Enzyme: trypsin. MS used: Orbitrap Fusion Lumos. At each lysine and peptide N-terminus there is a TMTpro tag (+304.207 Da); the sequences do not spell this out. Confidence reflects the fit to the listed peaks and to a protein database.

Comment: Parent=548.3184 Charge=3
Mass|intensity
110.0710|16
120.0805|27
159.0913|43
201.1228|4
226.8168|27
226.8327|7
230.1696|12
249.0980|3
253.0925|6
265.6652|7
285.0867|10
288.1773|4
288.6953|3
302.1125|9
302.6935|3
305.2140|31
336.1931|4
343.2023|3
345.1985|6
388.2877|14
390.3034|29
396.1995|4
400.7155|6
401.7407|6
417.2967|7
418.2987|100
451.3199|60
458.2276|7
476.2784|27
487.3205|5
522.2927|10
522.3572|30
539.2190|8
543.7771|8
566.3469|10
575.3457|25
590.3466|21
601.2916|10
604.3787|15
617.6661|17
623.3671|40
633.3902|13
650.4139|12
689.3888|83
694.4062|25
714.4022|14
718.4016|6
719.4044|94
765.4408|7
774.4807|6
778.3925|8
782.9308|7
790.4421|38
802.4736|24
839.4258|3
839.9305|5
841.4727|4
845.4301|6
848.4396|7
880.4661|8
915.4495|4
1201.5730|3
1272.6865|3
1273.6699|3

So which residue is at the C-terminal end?
K = lysine.

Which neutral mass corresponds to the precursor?
1641.933 Da, calculated as (m/z − 1.00728) × 3.

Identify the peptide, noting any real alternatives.
NGVNLFAGDK
Confidence: secure, 99%

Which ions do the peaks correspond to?
120.0805 -> imm F; 305.2140 -> intact tag; 451.3199 -> y1; 476.2784 -> b2; 566.3469 -> y2; 575.3457 -> b3; 623.3671 -> y3; 689.3888 -> b4; 694.4062 -> y4; 774.4807 -> a5; 802.4736 -> b5; 841.4727 -> y5

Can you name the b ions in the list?
b2, b3, b4 and b5.

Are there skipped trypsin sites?
No site was missed.

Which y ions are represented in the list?
y1, y2, y3, y4 and y5.

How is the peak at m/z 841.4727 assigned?
At m/z 841.4727: y5, corresponding to the last 5 residues (FAGDK), charge 1+.